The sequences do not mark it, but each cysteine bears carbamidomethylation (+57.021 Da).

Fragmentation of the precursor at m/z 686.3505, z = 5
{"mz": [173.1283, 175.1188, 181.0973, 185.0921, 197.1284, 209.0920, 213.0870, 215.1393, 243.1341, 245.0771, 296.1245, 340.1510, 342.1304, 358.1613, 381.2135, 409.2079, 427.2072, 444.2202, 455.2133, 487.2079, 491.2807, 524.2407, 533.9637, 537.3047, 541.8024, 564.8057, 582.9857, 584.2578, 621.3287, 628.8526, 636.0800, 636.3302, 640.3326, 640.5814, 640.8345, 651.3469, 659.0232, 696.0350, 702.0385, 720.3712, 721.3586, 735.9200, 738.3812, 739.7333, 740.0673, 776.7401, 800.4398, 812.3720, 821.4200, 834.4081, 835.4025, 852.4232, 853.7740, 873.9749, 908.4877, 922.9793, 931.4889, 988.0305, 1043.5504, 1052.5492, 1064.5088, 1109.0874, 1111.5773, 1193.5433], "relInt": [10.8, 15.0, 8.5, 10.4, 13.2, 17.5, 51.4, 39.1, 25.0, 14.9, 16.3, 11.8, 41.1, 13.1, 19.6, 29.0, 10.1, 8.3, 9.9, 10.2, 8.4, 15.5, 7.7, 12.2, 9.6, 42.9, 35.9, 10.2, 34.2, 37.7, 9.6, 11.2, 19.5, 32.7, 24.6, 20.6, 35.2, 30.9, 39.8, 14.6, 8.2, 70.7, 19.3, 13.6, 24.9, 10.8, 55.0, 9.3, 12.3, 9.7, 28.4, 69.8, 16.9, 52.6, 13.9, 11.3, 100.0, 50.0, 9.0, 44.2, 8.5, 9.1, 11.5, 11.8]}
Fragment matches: y1 at 175.1188, y9^2 at 564.8057, y10^2 at 628.8526, y12^2 at 735.9200, y13^2 at 800.4398, y13^3 at 533.9637, y14^2 at 873.9749, y14^3 at 582.9857, y15^2 at 931.4889, y15^3 at 621.3287, y16^2 at 988.0305, y16^3 at 659.0232, y17^2 at 1052.5492, y17^3 at 702.0385, y18^2 at 1109.0874, y18^3 at 739.7333, y9-17 at 1111.5773, y15-17^2 at 922.9793, y17-18^2 at 1043.5504, b2-18 at 209.0920, b3-18 at 296.1245, b4-18 at 409.2079, b5-18 at 537.3047, b6-18 at 651.3469, b7-18 at 738.3812, b8-18 at 852.4232, b8-17^2 at 427.2072, b10-18 at 1064.5088, b11-18 at 1193.5433, internal PS at 185.0921, internal TL-18 at 197.1284, internal PD at 213.0870, internal TL at 215.1393, internal EI at 243.1341, internal DE at 245.0771, internal DEI-18 at 340.1510, internal PDE at 342.1304, internal DEI at 358.1613, internal KNSN at 444.2202, internal PDEI at 455.2133, internal DEIE at 487.2079, internal PDEIE at 584.2578, y18^3 isotope at 740.0673
Top candidate: EPSLKNSNPDEIEIDFETLKPS[Formyl]TLRELER (25%); EPSLKNSNPDEIEIDFETLKPST[Formyl]LRELER (15%)
Same sequence; the site is what is uncertain.
Measured neutral mass: 3426.716 Da

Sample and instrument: organism=Homo sapiens. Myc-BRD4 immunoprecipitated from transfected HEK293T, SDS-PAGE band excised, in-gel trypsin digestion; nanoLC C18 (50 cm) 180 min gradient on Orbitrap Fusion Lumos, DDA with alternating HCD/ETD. Experimental condition: strain: HEK293T; material: Myc-BRD4 immunoprecipitate gel band; genotype: overexpression of Myc-BRD4. Proteolysis was carried out with trypsin. These are HCD spectra acquired on Orbitrap Fusion Lumos.